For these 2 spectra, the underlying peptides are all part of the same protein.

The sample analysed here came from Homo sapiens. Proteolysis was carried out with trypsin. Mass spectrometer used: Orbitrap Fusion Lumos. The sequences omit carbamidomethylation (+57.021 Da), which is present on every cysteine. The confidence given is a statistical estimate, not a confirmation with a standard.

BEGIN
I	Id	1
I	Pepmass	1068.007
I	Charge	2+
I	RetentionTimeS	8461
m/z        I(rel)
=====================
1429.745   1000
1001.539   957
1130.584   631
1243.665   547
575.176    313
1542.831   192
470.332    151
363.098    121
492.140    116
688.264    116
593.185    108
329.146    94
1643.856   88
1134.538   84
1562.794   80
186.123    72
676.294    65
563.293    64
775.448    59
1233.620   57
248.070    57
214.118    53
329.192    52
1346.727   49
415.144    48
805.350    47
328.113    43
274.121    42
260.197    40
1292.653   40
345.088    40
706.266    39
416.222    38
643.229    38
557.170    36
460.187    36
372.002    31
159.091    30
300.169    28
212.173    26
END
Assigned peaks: [(159.09, "Imm-W"), (248.07, "b(2)"), (300.17, "internal-IW"), (329.19, "y(3)"), (345.09, "b(3)-H2O"), (363.10, "b(3)"), (416.22, "y(4)"), (492.14, "b(4)"), (563.29, "y(5)"), (575.18, "b(5)-H2O"), (593.19, "b(5)"), (688.26, "b(6)-H2O"), (706.27, "b(6)"), (775.45, "y(7)"), (1001.54, "y(9)"), (1130.58, "y(10)"), (1243.67, "y(11)"), (1429.75, "y(12)"), (1542.83, "y(13)"), (1643.86, "y(14)")]
Match: CSDETIWLEPEVLFSGPR (near certain, 99%)

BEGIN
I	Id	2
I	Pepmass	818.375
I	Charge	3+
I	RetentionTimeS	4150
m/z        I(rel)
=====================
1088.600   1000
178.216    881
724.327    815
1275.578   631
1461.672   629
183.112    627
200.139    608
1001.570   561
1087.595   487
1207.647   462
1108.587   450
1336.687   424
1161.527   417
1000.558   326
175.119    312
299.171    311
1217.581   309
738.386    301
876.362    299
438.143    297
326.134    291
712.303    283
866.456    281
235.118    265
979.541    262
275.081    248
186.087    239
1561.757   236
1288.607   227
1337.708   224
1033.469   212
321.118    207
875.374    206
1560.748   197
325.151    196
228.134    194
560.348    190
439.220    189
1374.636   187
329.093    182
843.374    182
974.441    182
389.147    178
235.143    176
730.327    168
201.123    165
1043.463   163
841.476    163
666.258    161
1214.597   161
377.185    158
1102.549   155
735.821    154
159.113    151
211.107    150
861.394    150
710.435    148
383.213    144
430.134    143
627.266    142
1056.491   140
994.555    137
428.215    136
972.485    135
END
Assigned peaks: [(200.14, "a(2)"), (211.11, "b(2)-NH3"), (228.13, "b(2)"), (325.15, "b(3)-H2O"), (326.13, "b(3)-NH3"), (389.15, "internal-DLC"), (438.14, "internal-CNY"), (439.22, "b(4)-NH3"), (627.27, "y(5)"), (712.30, "b(6)-H2O"), (724.33, "y(6)"), (730.33, "b(6)"), (843.37, "y(7)-H2O"), (861.39, "y(7)"), (875.37, "b(7)-H2O"), (876.36, "b(7)-NH3"), (974.44, "b(8)-H2O"), (1033.47, "y(9)"), (1161.53, "y(11)"), (1275.58, "y(12)"), (1374.64, "y(13)"), (1461.67, "y(14)"), (1560.75, "y(15)"), (1561.76, "y(15)+i")]
Match: QVDLCNYVSVNGATAHPHIEND (near certain, 99%)

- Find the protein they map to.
  Retinoid isomerohydrolase (RPE65, Q16518).

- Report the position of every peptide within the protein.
  QVDLCNYVSVNGATAHPHIEND (165-186), CSDETIWLEPEVLFSGPR (396-413).

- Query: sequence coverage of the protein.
  In residues: 40 of 533, or 8%.